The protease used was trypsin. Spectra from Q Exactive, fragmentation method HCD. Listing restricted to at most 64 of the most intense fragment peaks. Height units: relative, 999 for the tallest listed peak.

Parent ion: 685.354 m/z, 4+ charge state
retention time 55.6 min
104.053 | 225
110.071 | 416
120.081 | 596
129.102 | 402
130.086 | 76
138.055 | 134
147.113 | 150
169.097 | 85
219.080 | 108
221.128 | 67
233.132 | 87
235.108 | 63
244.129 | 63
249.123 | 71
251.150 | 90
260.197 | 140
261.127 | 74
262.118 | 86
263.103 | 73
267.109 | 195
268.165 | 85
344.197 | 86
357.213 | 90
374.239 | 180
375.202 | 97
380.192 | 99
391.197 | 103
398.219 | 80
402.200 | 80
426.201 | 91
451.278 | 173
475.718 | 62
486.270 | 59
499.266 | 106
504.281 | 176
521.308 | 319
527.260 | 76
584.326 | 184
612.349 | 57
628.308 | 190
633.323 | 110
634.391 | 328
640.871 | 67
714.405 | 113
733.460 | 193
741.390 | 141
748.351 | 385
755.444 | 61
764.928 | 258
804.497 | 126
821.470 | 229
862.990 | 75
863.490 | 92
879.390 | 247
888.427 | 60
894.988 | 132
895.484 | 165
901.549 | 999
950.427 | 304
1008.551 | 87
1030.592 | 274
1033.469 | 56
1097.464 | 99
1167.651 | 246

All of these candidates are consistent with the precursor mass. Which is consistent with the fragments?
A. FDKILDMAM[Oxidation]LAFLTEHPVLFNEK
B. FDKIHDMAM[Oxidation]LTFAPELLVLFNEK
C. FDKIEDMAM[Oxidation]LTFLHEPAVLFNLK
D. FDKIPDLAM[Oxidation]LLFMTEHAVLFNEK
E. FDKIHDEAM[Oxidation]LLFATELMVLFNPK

FDKIEDMAM[Oxidation]LTFLHEPAVLFNLK, option C. Matches (b and y ions) = 5 for A, 4 for B, 26 for C, 4 for D and 4 for E.

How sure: secure
Fragment ions: 147.113: y1, 260.197: y2, 374.239: y3, 521.308: y4, 634.391: y5, 733.460: y6, 804.497: y7, 901.549: y8, 451.278: y8 2+, 1030.592: y9, 1167.651: y10, 584.326: y10 2+, 640.871: y11 2+, 714.405: y12 2+, 764.928: y13 2+, 821.470: y14 2+, 894.988: y15 2+, 263.103: b2, 391.197: b3, 504.281: b4, 633.323: b5, 748.351: b6, 879.390: b7, 950.427: b8, 475.718: b8 2+, 1097.464: b9, 129.102: y1-H2O, 130.086: y1-NH3, 357.213: y3-NH3, 862.990: y15-CH4SO 2+, 486.270: b4-H2O, 244.129: b4-NH3 2+, 1033.469: b9-CH4SO, 235.108: a2, 169.097: internal-PA, 219.080: internal-AM[Oxidation], 221.128: internal-TF-CO, 233.132: internal-M[Oxidation]L-CO, 249.123: internal-TF, 251.150: internal-LH, 261.127: internal-M[Oxidation]L, 262.118: internal-FN, 267.109: internal-HE, 268.165: internal-PAV, 375.202: internal-LFN, 380.192: internal-LHE, 398.219: internal-FLH, 499.266: internal-TFLH, 527.260: internal-FLHE, 104.053: imm(M), 110.071: imm(H), 120.081: imm(F), 863.490: y15-CH4SO 2+ 13C, 895.484: y15 2+ 13C